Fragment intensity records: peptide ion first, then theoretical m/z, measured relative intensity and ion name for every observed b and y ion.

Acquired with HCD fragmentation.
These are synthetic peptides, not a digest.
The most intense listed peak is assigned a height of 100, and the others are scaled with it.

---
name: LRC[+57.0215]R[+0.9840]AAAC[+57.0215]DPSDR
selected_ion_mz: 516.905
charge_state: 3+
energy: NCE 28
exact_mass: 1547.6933
mz: [474.231, 749.288, 589.258, 820.325, 800.420, 729.382, 237.619, 658.345, 375.148, 891.362, 175.119, 377.178, 294.158, 329.676, 365.195, 410.666, 587.308, 1075.477, 295.132, 400.713, 960.450, 962.400, 270.192, 446.185]
i: [100, 37, 28, 25, 19, 18, 15, 14, 11, 8, 7, 6, 5, 5, 5, 5, 4, 4, 3, 3, 2, 2, 1, 1]
annotation: ["y4", "y6", "y5", "y7", "b7", "b6", "y4^2", "b5", "y6^2", "y8", "y1", "y3", "b4^2", "b5^2", "b6^2", "y7^2", "b4", "b9", "y5^2", "b7^2", "b8", "y9", "b2", "y8^2"]

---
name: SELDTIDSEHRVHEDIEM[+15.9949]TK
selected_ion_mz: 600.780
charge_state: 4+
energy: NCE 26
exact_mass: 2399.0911
mz: [728.679, 690.985, 217.082, 652.642, 871.394, 618.960, 330.166, 771.694, 581.265, 813.881, 542.923, 637.323, 705.843, 927.936, 978.460, 445.193, 509.729, 752.349, 774.352]
i: [100, 39, 33, 16, 6, 5, 4, 4, 3, 3, 2, 2, 2, 2, 2, 1, 1, 1, 1]
annotation: ["y18^3", "y17^3", "b2", "y16^3", "y14^2", "y15^3", "b3", "y19^3", "y14^3", "y13^2", "y13^3", "y5", "y11^2", "y15^2", "y16^2", "b4", "y8^2", "y6", "b7"]

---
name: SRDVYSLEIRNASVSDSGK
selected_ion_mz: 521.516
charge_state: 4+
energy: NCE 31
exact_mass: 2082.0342
mz: [631.820, 731.878, 493.225, 567.299, 458.236, 688.362, 291.166, 708.331, 621.299, 746.381, 667.347, 592.294, 702.865, 147.113, 359.167, 406.193, 679.326, 204.134, 510.757, 821.415, 459.244, 795.915, 813.410, 354.669, 445.233]
i: [100, 64, 55, 54, 48, 43, 39, 37, 31, 30, 24, 21, 18, 17, 17, 16, 11, 10, 10, 10, 9, 4, 4, 3, 3]
annotation: ["y12^2", "y14^2", "y5", "y11^2", "b4", "y13^2", "y3", "b6", "b5", "b13^2", "b11^2", "y6", "b12^2", "y1", "b3", "y4", "y7", "y2", "y10^2", "b7", "y13^3", "b14^2", "y15^2", "b6^2", "b11^3"]

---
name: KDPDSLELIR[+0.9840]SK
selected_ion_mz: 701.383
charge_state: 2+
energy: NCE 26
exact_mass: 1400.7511
mz: [244.129, 1158.636, 579.822, 234.145, 637.335, 1273.663, 391.230, 456.209, 1011.536, 946.557, 617.398, 746.441, 898.452, 504.314, 656.325, 785.368, 147.113, 859.525, 543.241, 628.330, 1061.584, 1168.621, 1255.653, 341.182, 449.729]
i: [100, 91, 74, 70, 27, 27, 26, 26, 22, 20, 15, 15, 13, 12, 12, 10, 9, 7, 5, 5, 5, 5, 4, 3, 3]
annotation: ["b2", "y10", "y10^2", "y2", "y11^2", "y11", "y3", "b4", "b9", "y8", "y5", "y6", "b8", "y4", "b6", "b7", "y1", "y7", "b5", "b11^2", "y9", "b10", "b11", "b3", "b8^2"]

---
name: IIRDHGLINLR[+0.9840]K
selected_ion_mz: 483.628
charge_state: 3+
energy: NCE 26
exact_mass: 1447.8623
mz: [516.801, 403.238, 573.343, 346.696, 147.113, 644.409, 318.185, 459.780, 531.325, 805.468, 635.362, 692.384, 668.396, 611.854, 498.303, 814.515, 918.552, 417.282, 757.493, 1032.595, 383.277, 476.290, 651.886, 1145.679]
i: [100, 80, 74, 72, 66, 36, 33, 31, 31, 21, 19, 18, 15, 13, 12, 11, 7, 6, 6, 5, 2, 2, 2, 2]
annotation: ["b9^2", "b7^2", "b10^2", "b6^2", "y1", "y5", "b5^2", "b8^2", "y4", "b7", "b5", "b6", "y11^2", "y10^2", "b4", "y7", "b8", "y3", "y6", "b9", "b3", "y8^2", "b11^2", "b10"]